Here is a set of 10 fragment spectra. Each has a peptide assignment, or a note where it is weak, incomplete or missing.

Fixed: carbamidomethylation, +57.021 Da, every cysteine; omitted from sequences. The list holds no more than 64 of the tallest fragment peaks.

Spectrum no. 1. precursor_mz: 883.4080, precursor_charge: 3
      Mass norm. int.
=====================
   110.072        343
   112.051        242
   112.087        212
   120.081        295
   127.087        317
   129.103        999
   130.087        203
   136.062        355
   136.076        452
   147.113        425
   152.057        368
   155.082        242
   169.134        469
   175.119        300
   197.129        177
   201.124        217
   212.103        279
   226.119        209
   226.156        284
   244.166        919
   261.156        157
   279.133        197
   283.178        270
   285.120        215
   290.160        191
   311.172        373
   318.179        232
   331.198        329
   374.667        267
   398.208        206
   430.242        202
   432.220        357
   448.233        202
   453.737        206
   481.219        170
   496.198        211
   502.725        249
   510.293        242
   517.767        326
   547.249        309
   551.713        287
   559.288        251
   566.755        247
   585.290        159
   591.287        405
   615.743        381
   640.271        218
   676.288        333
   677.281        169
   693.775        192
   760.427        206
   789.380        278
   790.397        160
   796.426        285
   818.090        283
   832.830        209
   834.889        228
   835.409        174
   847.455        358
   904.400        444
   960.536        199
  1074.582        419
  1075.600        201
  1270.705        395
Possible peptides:
1. RRQS(ph)S(ph)AAGQAGM(ox)PVNLSGTGLTSPK selected as M+1 [almost certain, 99%]
Explained intensity: 40% | Order not shown by the fragments: R1-Q9, A10-G11, P13-V14, G18-T22
Labelled peaks: 147.113 = y1, 244.166 = y2, 331.198 = y3, 760.427 = y8, 847.455 = y9, 960.536 = y10, 1074.582 = y11, 1270.705 = y13, 551.713 = b9 2+, 615.743 = b11 2+, 129.103 = y1-H2O, 130.087 = y1-NH3, 226.156 = y2-H2O, 510.293 = b4-H3PO4, 374.667 = b6-H3PO4 2+, 502.725 = b9-H3PO4 2+, 566.755 = b11-H3PO4 2+, 640.271 = b12-H3PO4 2+, 311.172 = int. PVN, 112.087 = R-NH3 immonium, 1075.600 = y11 M+1

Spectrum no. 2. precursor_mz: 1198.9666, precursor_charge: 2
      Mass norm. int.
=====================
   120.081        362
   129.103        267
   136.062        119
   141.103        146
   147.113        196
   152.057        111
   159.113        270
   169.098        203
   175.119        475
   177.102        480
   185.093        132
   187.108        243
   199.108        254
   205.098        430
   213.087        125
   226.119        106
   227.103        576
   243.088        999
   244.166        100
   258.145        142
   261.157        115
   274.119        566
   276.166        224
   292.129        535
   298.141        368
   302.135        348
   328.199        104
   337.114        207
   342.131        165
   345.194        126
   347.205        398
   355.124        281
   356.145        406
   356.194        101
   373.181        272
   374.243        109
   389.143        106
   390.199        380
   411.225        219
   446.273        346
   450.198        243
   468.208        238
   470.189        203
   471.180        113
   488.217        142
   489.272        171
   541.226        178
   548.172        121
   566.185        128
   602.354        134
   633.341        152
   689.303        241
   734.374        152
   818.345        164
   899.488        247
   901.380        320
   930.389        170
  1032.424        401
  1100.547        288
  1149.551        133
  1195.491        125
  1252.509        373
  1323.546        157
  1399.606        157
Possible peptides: not identified

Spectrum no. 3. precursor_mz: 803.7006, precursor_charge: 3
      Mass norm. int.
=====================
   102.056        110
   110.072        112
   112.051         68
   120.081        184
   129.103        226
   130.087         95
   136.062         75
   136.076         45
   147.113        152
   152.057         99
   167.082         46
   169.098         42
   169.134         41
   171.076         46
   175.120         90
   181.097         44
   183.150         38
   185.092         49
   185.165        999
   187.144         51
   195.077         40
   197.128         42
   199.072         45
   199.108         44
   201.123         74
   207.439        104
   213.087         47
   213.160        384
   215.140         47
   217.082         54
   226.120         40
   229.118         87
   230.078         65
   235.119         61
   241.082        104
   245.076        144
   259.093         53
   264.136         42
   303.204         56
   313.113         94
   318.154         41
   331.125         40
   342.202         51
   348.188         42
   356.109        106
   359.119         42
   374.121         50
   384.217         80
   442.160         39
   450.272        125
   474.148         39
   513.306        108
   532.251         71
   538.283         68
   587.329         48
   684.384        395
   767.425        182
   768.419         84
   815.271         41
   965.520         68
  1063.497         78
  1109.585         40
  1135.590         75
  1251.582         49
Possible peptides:
1. LVEEDENDTITSPTT(ph)PHFGVK [highly likely, 95%]
Explained intensity: 81% | Order not shown by the fragments: L1-V2, E4-I10, T11-S12, P13-T15, G19-V20
Labelled peaks: 147.113 = y1, 303.204 = y3, 450.272 = y4, 587.329 = y5, 684.384 = y6, 1063.497 = y9, 532.251 = y9 2+, 1251.582 = y11, 213.160 = b2, 342.202 = b3, 129.103 = y1-H2O, 130.087 = y1-NH3, 767.425 = y7-H3PO4, 384.217 = y7-H3PO4 2+, 965.520 = y9-H3PO4, 185.165 = a2, 167.082 = int. SP-H2O, 181.097 = int. PT-H2O, 185.092 = int. SP, 187.144 = int. TI-CO, 197.128 = int. TI-H2O, 199.072 = int. DT-H2O, 199.108 = int. PT, 201.123 = int. VE-CO, 215.140 = int. TI, 217.082 = int. DT, 229.118 = int. VE, 230.078 = int. ND, 235.119 = int. PH, 241.082 = int. EE-H2O, 245.076 = int. ED, 259.093 = int. EE, 313.113 = int. NDT-H2O, 331.125 = int. NDT, 356.109 = int. EED-H2O, 359.119 = int. DEN, 374.121 = int. EED, 474.148 = int. DEND, 538.283 = int. PHFGV, 102.056 = E immonium, 110.072 = H immonium, 120.081 = F immonium, 768.419 = y7-H3PO4 M+1

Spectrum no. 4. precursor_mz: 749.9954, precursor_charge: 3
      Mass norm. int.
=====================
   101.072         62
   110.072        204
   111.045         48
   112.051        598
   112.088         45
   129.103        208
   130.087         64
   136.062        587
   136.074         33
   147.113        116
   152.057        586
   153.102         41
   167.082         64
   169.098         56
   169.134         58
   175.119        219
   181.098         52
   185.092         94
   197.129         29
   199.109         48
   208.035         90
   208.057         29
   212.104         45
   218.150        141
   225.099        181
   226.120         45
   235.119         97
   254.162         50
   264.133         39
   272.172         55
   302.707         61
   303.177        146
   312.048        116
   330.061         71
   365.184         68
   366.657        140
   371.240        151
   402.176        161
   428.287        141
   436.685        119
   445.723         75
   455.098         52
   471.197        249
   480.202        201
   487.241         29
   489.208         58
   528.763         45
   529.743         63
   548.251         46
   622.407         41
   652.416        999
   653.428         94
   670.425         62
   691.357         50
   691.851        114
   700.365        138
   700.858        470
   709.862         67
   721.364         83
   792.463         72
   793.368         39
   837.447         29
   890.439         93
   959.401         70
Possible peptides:
1. HSPHASDASSVTT(ph)PPTS(ph)PIAK [about even, 40%]
2. HSPHASDAS(ph)SVTTPPTS(ph)PIAK [less likely, 25%]
3. HSPHASDASSVT(ph)TPPTS(ph)PIAK [less likely, 10%]
4. HSPHASDASS(ph)VTTPPTS(ph)PIAK [less likely, 5%]
Labelled peaks (best match): 147.113 = y1, 218.150 = y2, 428.287 = y4, 890.439 = y8, 445.723 = y8 2+, 225.099 = b2, 366.657 = b7 2+, 402.176 = b8 2+, 489.208 = b10 2+, 129.103 = y1-H2O, 130.087 = y1-NH3, 792.463 = y8-H3PO4, 487.241 = y9-H3PO4 2+, 436.685 = b9-H2O 2+, 480.202 = b10-H2O 2+, 110.072 = H immonium

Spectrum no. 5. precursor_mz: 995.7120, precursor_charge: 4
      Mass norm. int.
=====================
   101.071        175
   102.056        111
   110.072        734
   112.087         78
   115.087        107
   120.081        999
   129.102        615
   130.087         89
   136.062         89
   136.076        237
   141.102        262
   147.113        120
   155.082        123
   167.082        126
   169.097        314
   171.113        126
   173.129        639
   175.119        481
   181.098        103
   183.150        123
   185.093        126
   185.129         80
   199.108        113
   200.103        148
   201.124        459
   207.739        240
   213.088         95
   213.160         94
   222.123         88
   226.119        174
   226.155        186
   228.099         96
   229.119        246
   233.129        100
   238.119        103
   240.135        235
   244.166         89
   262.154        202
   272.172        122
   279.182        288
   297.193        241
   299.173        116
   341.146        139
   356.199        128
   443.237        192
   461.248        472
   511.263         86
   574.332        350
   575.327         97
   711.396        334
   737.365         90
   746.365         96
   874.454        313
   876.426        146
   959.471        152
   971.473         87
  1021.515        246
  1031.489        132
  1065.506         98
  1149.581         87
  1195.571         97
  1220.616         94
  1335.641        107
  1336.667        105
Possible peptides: unidentified

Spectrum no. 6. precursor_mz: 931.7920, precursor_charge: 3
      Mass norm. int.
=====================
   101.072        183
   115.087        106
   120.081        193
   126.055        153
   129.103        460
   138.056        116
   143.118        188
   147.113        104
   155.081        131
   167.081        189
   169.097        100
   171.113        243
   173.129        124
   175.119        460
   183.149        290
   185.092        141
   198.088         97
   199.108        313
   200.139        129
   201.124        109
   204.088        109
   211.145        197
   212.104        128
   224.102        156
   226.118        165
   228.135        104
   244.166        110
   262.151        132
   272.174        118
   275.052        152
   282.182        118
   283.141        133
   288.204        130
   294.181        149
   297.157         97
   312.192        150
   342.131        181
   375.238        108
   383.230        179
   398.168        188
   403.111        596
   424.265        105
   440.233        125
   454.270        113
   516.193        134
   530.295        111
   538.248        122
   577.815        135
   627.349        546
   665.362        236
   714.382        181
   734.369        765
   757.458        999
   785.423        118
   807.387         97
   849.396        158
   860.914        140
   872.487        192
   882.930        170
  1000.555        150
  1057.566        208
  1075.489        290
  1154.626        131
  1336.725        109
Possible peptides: not identified

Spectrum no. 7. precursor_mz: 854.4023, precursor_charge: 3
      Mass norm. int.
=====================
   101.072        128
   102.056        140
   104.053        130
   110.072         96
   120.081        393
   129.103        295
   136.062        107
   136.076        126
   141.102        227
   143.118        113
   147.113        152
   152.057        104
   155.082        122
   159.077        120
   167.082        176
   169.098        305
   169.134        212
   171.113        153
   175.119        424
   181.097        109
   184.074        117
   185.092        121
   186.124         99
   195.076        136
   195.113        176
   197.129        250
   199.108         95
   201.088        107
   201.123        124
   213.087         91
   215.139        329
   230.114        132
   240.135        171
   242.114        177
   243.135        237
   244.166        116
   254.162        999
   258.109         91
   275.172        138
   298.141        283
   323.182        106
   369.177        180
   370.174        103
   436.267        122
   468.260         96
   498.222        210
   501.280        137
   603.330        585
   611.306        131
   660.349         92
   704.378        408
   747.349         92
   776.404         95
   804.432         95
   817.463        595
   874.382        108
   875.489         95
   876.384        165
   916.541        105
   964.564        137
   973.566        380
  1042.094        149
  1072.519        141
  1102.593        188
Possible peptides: not identified

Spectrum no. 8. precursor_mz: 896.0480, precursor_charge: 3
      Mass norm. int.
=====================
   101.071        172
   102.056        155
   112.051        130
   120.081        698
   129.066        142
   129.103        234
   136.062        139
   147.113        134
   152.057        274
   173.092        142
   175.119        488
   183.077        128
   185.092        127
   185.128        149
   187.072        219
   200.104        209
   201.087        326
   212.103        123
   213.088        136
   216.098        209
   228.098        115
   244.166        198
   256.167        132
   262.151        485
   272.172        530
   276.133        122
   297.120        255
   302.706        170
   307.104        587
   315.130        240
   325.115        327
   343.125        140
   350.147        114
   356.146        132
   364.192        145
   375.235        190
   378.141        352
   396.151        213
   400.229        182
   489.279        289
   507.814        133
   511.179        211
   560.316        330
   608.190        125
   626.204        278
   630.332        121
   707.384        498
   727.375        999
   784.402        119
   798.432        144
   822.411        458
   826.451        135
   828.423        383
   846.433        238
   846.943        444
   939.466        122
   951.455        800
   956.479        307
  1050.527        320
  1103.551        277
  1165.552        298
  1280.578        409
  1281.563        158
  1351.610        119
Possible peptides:
1. AQDPDTTMEGES(ph)QLFQTPTEQPR [highly likely, 90%]
Explained intensity: 32% | Order not shown by the fragments: A1-Q2, P4-L14, P18-E20
Labelled peaks: 175.119 = y1, 272.172 = y2, 400.229 = y3, 727.375 = y6, 364.192 = y6 2+, 828.423 = y7, 956.479 = y8, 1103.551 = y9, 200.104 = b2, 315.130 = b3, 939.466 = y8-NH3, 183.077 = b2-NH3, 297.120 = b3-H2O, 101.071 = Q immonium, 102.056 = E immonium, 120.081 = F immonium

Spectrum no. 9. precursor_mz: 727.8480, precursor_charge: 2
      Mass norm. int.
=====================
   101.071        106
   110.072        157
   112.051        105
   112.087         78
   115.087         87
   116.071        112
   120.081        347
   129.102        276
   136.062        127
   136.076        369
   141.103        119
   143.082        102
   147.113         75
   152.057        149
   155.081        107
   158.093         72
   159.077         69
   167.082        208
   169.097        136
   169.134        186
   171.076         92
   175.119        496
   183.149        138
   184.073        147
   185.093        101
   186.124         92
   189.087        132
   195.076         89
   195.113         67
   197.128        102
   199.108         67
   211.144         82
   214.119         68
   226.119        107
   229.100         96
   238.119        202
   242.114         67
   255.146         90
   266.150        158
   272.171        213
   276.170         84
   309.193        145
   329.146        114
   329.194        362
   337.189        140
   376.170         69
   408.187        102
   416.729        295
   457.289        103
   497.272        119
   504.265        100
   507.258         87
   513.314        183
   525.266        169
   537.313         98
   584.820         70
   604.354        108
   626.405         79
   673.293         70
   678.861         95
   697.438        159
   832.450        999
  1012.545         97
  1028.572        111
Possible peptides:
1. STAS(ph)PVPMFKPGR [almost certain, 98%]
Explained intensity: 41% | Order not shown by the fragments: S1-T2, A3-S4, P5-V6, P7-M8, P11-G12
Labelled peaks: 175.119 = y1, 329.194 = y3, 457.289 = y4, 604.354 = y5, 832.450 = y7, 416.729 = y7 2+, 1028.572 = y9, 189.087 = b2, 158.093 = y1-NH3, 584.820 = y11-H3PO4 2+, 171.076 = b2-H2O, 242.114 = b3-H2O, 329.146 = b4-H3PO4, 525.266 = b6-H3PO4, 678.861 = precursor-H3PO4 2+, 376.170 = int. PMF, 504.265 = int. PMFK, 112.087 = R-NH3 immonium, 120.081 = F immonium

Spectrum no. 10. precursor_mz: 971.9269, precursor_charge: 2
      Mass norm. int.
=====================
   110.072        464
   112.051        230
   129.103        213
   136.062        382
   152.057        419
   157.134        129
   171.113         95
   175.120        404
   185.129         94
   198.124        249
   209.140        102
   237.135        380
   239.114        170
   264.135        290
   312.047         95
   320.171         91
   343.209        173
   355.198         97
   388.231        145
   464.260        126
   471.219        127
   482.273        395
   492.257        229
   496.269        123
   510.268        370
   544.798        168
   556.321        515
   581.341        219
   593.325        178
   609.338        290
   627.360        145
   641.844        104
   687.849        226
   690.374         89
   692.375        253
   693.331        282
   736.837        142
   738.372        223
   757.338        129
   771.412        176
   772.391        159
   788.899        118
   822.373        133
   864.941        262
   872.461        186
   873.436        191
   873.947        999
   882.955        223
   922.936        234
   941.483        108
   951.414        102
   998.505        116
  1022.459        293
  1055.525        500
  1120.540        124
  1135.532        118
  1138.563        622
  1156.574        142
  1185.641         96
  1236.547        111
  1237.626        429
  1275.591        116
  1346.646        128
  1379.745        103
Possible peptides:
1. GLTTHVT(ph)GGS(ph)TGSAPAGGVR [highly likely, 95%]
Explained intensity: 36% | Order not shown by the fragments: G1-L2, T3-H5, T7-S10, G12-S13, P15-A16, G17-V19
Labelled peaks: 175.120 = y1, 388.231 = y4, 556.321 = y6, 627.360 = y7, 771.412 = y9, 872.461 = y10, 171.113 = b2, 510.268 = b5, 609.338 = b6, 941.483 = y11-H3PO4, 998.505 = y12-H3PO4, 1055.525 = y13-H3PO4, 1236.547 = y14-H3PO4, 736.837 = y16-H3PO4 2+, 355.198 = b4-H2O, 492.257 = b5-H2O, 692.375 = b7-H3PO4, 482.273 = a5, 581.341 = a6, 922.936 = precursor-H3PO4 2+, 110.072 = H immonium

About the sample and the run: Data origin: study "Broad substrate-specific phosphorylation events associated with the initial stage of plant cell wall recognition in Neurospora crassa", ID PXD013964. The sample under study is from Neurospora crassa. Source instrument: Q Exactive.